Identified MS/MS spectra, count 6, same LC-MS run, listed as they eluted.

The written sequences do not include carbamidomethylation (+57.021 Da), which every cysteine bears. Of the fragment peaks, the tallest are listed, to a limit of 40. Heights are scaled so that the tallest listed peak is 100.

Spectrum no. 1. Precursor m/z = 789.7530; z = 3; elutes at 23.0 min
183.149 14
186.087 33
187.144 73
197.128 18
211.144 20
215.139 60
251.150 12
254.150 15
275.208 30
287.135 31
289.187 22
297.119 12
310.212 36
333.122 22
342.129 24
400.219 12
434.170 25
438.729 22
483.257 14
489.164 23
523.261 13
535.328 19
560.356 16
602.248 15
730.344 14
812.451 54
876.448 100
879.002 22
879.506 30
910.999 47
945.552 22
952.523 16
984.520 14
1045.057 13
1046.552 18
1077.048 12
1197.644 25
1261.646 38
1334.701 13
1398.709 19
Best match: LTGQM[Oxidation]PLVLHGGTGIPEDM[Oxidation]IKK
Estimated confidence: strong
Modified residues: oxidation on M5 and oxidation on M19 | Mass error: +1.4 ppm | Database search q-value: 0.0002
Identified fragments: 183.149 int PL-CO, 186.087 int GQ, 187.144 a2, 197.128 b2-H2O, 211.144 int PL, 215.139 b2, 251.150 int LH, 254.150 b3-H2O, 275.208 y2, 287.135 int TGQ, 310.212 int PLV, 333.122 int GQM[Oxidation], 342.129 int PED, 400.219 b4, 434.170 int TGQM[Oxidation], 438.729 y7++, 483.257 b5-CH4SO, 489.164 int PEDM[Oxidation], 535.328 y4, 560.356 int PLVLH, 602.248 int PEDM[Oxidation]I, 730.344 int PEDM[Oxidation]IK, 812.451 y7-CH4SO, 876.448 y7, 879.002 y17-CH4SO++, 879.506 y17-CH4SO++ isotope, 910.999 y17++, 952.523 b9-NH3, 984.520 y18++, 1045.057 y20-CH4SO++, 1046.552 y9, 1077.048 y20++, 1197.644 y12-CH4SO, 1261.646 y12, 1334.701 y13-CH4SO, 1398.709 y13

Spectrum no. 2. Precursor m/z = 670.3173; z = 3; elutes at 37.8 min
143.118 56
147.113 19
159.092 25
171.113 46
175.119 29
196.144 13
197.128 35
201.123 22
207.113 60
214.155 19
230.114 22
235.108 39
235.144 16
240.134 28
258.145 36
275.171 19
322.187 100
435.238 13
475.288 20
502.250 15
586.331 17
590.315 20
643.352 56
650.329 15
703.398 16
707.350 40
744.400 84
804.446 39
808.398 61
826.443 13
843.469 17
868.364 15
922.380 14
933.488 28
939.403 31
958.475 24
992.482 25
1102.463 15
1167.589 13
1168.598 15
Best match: SPFFM[Oxidation]NAGAYVTGSQLM[Oxidation]R
Estimated confidence: strong
Modified residues: oxidation on M5 and oxidation on M17 | Mass error: +5.9 ppm | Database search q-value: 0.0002
Identified fragments: 175.119 y1, 435.238 y3, 586.331 y5-CH4SO, 643.352 y6-CH4SO, 650.329 y5, 707.350 y6, 744.400 y7-CH4SO, 808.398 y7, 843.469 y8-CH4SO, 868.364 b8, 922.380 b9-NH3, 939.403 b9, 1102.463 b10
Looks chimeric with: GLSFETLDSIQK [z=2] - 147.113 y1, 171.113 b2, 258.145 b3, 275.171 y2, 475.288 y4, 590.315 y5, 703.398 y6, 804.446 y7, 933.488 y8, 1167.589 y10

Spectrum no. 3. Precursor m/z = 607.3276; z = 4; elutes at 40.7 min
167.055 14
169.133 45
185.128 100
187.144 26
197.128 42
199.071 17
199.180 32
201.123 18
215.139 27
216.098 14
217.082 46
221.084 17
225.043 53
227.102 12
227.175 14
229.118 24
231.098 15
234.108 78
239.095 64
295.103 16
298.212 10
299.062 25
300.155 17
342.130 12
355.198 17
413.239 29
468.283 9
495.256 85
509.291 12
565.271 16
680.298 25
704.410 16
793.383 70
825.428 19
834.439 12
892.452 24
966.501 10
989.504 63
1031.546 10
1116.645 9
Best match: LAIDPEKIHVFDKETELTITN
Estimated confidence: strong
Modified residues: none | Mass error: +3.0 ppm | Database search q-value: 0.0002
Identified fragments: 185.128 b2, 216.098 y2-H2O, 217.082 y2-NH3, 234.108 y2, 298.212 b3, 300.155 int AID, 342.130 int DPE, 355.198 int PEK, 413.239 b4, 468.283 int PEKI, 509.291 b9++, 704.410 int PEKIHV, 1031.546 b18-H2O++, 1116.645 b10

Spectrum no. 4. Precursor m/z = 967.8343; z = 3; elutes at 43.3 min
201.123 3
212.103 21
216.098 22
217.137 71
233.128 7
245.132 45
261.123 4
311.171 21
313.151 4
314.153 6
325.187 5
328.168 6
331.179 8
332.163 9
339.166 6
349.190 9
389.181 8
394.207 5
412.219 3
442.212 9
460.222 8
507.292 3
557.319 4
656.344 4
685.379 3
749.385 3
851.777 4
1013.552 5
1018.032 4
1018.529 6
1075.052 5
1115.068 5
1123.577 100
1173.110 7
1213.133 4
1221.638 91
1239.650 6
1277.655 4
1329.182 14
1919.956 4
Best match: MISQPVPNVPWQERPENLTGAPVWR
Estimated confidence: strong
Modified residues: none | Mass error: +1.9 ppm | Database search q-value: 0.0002
Identified fragments: 201.123 int IS, 212.103 int PN, 216.098 int SQ, 217.137 a2, 245.132 b2, 311.171 int VPN, 313.151 int SQP, 314.153 b3-H2O, 325.187 int QPV, 332.163 b3, 412.219 int SQPV, 442.212 b4-H2O, 460.222 b4, 507.292 int PVPNV, 557.319 y4, 656.344 b6, 685.379 y6, 1013.552 y9, 1018.032 y17++, 1018.529 y17++ isotope, 1075.052 y18++, 1115.068 y19-NH3++, 1123.577 y19++, 1213.133 y21-NH3++, 1239.650 y11, 1329.182 y23++

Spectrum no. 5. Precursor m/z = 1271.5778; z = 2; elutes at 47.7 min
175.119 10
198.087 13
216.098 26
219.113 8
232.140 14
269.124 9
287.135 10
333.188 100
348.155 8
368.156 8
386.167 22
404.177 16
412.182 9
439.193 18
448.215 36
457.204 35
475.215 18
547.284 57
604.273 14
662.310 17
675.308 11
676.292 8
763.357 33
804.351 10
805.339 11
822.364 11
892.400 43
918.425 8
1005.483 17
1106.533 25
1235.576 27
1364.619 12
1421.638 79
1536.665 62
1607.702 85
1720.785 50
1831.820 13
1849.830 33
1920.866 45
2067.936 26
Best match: STNTAFAELADGEETIETDVDTGR
Estimated confidence: very strong
Modified residues: none | Mass error: +2.2 ppm | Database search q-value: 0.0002
Identified fragments: 175.119 y1, 198.087 int TN-H2O, 216.098 int TN, 219.113 int AF, 232.140 y2, 269.124 int NTA-H2O, 287.135 int NTA, 333.188 y3, 348.155 int FAE, 386.167 b4-H2O, 404.177 b4, 448.215 y4, 457.204 b5-H2O, 475.215 b5, 547.284 y5, 604.273 b6-H2O, 662.310 y6, 675.308 b7-H2O, 676.292 b7-NH3, 763.357 y7, 804.351 y15++, 805.339 b8-NH3, 822.364 b8, 892.400 y8, 918.425 b9-NH3, 1005.483 y9, 1106.533 y10, 1235.576 y11, 1364.619 y12, 1421.638 y13, 1536.665 y14, 1607.702 y15, 1720.785 y16, 1831.820 y17-H2O, 1849.830 y17, 1920.866 y18, 2067.936 y19

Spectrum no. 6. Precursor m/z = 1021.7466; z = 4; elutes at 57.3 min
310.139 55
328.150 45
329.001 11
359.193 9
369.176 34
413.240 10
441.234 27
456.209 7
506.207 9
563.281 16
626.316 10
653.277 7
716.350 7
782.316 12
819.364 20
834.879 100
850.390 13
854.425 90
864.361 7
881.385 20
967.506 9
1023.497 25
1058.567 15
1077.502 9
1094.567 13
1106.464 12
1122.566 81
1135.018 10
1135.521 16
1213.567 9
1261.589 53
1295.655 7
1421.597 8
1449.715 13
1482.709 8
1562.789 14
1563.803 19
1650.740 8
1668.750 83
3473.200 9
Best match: KIPM[Oxidation]FNFEVPTELPGVDSGILDPRDTYADASEWETK
Estimated confidence: strong
Modified residues: oxidation on M4 | Mass error: +2.8 ppm | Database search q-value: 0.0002
Identified fragments: 310.139 int PTE-H2O, 328.150 int PTE, 359.193 y3-H2O, 369.176 int PGVD, 441.234 int PTEL, 456.209 int PGVDS, 506.207 int PM[Oxidation]FN, 563.281 y4, 653.277 int PM[Oxidation]FNF, 716.350 b12-H2O++, 782.316 int PM[Oxidation]FNFE, 834.879 y14++, 850.390 y7, 1023.497 b8, 1058.567 b9-CH4SO, 1077.502 y19++, 1094.567 a9, 1122.566 b9, 1135.018 y20++, 1135.521 y20++ isotope, 1261.589 y23++, 1449.715 b12, 1562.789 b13, 1563.803 b13 isotope, 1650.740 y14-H2O, 1668.750 y14

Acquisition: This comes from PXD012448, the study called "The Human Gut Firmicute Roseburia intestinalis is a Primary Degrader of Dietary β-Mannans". Source species: Roseburia intestinalis L1-82. The study asks how the gut Firmicute Roseburia intestinalis degrades dietary β-mannans. Cultures grown on YCFA with glucose or acetylated galactoglucomannan (AcGGM) as sole carbon source were compared by label-free proteomics of gel-fractionated proteins. The sample: strain: L1-82; genome: PRJNA30005; medium: YCFA with 0.5% acetylated galactoglucomannan; time: mid-exponential phase. The digest was prepared with trypsin. Instrument: Q Exactive (fragmentation by HCD).